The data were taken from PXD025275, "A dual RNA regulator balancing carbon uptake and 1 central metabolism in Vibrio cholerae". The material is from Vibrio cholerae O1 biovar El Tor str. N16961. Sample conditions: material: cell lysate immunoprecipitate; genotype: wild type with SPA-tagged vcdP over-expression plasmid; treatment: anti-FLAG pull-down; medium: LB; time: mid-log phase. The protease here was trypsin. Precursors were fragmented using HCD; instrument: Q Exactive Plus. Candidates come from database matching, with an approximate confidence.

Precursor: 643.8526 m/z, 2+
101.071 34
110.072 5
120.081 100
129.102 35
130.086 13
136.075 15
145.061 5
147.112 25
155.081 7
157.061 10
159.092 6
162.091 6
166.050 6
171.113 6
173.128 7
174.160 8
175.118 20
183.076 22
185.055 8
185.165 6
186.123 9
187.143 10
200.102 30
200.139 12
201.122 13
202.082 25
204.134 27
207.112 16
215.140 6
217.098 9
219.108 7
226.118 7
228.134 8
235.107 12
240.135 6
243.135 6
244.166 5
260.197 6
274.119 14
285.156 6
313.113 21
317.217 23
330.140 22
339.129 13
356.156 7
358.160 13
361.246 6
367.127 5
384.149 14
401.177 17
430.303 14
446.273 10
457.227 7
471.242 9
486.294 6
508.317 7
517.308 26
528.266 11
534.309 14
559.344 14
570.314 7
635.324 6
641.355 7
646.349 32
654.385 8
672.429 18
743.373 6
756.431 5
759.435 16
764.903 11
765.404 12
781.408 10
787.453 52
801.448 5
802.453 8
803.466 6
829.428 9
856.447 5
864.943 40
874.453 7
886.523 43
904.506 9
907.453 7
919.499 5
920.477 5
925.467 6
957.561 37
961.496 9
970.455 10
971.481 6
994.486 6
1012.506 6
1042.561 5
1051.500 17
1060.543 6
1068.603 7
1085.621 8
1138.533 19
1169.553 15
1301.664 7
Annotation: 147.112: y1+, 204.134: y2+, 317.217: y3+, 430.303: y4+, 559.344: y5+, 672.429: y6+, 787.453: y7+, 886.523: y8+, 957.561: y9+, 1085.621: y10+, 202.082: b2+, 330.140: b3+, 401.177: b4+, 129.102: y1-H2O+, 130.086: y1-NH3+, 186.123: y2-H2O+, 534.309: y10-H2O++, 185.055: b2-NH3+, 313.113: b3-NH3+, 384.149: b4-NH3+, 358.160: int DIE, 457.227: int VDIE, 471.242: int DIEI, 101.071: imm Q
Best candidate: SNQAVDIEILGK, 0.99
Modified residues: none; Chemical formula: C55H95N15O20; Bonds covered: 10 of 11; Protein's organism: Vibrio cholerae; Order not fixed by the main ion series: S1-N2